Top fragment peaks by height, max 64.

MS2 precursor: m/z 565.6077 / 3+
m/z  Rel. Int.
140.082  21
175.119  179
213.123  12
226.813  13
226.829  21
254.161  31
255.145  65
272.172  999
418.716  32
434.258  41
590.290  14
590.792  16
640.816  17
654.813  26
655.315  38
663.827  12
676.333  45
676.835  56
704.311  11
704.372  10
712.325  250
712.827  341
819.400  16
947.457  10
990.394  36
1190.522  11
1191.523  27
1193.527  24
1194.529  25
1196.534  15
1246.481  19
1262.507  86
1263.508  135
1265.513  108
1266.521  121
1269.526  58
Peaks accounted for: 175.119 is y1, 272.172 is y2, 434.258 is b1, 418.716 is b4^2, 590.290 is b7^2, 654.813 is b8^2, 712.325 is b9^2, 254.161 is y2-H2O, 255.145 is y2-NH3, 704.372 is b3-NH3, 819.400 is b4-NH3, 947.457 is b5-NH3, 590.792 is b7^2 M+1, 655.315 is b8^2 M+1, 712.827 is b9^2 M+1
Top hit: (+304.21)-EMRDQSQEDPR
ID confidence: 99%
Modified residues: a TMTpro tag on the N-terminus | Molecular formula: C61[13C]7H112N20[15N]2O26S | Error: -0.1 ppm | Share of listed intensity explained: 70% | Cleavages seen: 6 of 10 | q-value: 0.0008 | Precursor neutral mass: 1693.801 Da | Order not shown by the fragments: M2-D4, Q5-Q7

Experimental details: Digestion of the proteins employed trypsin. Data were collected on Orbitrap Fusion Lumos.